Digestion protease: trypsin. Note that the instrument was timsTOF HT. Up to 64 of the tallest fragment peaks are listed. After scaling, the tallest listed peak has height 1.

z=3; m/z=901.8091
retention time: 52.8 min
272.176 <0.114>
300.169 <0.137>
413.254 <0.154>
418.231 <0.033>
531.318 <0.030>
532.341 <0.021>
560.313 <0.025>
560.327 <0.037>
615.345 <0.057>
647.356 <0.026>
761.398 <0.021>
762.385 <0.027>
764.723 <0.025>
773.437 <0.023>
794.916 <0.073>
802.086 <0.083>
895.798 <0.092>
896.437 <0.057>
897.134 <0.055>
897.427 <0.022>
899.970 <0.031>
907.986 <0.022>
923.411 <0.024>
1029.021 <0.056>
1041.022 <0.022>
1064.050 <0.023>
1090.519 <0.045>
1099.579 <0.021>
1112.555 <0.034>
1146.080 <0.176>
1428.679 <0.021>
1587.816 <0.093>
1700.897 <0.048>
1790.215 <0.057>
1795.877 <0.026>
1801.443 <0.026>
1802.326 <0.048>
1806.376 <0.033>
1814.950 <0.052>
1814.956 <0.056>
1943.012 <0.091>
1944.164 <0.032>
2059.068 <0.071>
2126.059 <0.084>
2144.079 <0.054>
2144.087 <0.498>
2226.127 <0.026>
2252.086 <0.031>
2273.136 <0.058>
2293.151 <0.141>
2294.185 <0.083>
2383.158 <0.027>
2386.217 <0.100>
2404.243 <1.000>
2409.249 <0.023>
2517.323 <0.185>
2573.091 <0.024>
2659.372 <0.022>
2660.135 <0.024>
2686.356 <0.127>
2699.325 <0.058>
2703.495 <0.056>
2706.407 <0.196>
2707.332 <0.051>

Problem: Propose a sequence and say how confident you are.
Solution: WLLFSNQNIQTEEQAKEILAAEK
Probability: 99%

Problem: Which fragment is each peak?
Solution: y4 = 418.231; y5 +L = 531.318; y7 +EI = 773.437; y11²⁺ = 615.345; y14 +QTE = 1587.816; y15 +I = 1700.897; y16 +N = 1814.950; y16²⁺ = 907.986; y17 +Q = 1943.012; y18²⁺ +N = 1029.021; y19 +S = 2144.079; y20²⁺ +F = 1146.080; y21 +L = 2404.243; y21³⁺ = 802.086; y22 +L = 2517.323; b2 +WL = 300.169; b3 +L = 413.254; b4 +F = 560.327; b5 +S = 647.356; b6 +N = 761.398; y19-H2O = 2126.059; y19-NH3²⁺ = 1064.050; y20-H2O = 2273.136; y21-H2O = 2386.217; a2 = 272.176; p-H2O³⁺ = 895.798